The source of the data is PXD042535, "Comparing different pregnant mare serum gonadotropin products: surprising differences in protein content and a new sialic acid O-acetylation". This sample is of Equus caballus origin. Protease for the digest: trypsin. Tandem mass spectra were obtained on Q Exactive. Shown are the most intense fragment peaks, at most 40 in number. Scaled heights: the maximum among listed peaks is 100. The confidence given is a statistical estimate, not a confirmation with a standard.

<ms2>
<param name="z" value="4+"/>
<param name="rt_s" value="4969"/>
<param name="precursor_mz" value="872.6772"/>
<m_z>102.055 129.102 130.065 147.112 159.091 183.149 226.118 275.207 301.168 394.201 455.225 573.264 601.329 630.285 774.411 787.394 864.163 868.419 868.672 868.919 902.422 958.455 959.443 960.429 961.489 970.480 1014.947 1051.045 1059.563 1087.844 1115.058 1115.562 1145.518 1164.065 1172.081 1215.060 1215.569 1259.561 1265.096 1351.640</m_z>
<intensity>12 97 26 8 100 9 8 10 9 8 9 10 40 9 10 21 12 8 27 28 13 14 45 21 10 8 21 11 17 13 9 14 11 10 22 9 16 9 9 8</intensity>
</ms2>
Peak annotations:
ion	m/z
y1 +K	147.11
y2 +K	275.21
y5 +PNN[+0.9840]	601.33
y5++	301.17
y7 +GE	787.39
y7++	394.20
y8 +D	902.42
y9 +G	959.44
y10 +W	1145.52
y10++	573.26
y11 +N	1259.56
y11++	630.29
y22++	1215.06
b7	774.41
b9 +WV	1059.56
b20++	1115.06
b21++ +N	1172.08
y1-H2O	129.10
parent-NH3++++	868.42
PNN[+0.9840]K internal	455.23
immonium E	102.06
immonium W	159.09
parent-NH3++++ isotope	868.67
parent-NH3++++ 2nd isotope	868.92
b20++ isotope	1115.56
y22++ isotope	1215.57
Likeliest peptide: KVGTTWTWVGTNKPLTEEAENWGDGEPNN[+0.9840]KK
Confidence in the match: more likely than not
Alternatives: KVGTTWTWVGTNKPLTEEAENWGDGEPN[+0.9840]NKK, less likely
Too few site-determining ions to place the modification firmly.
Source protein: Selectin L (SELL, F7E0Z9)
Residues: 93-123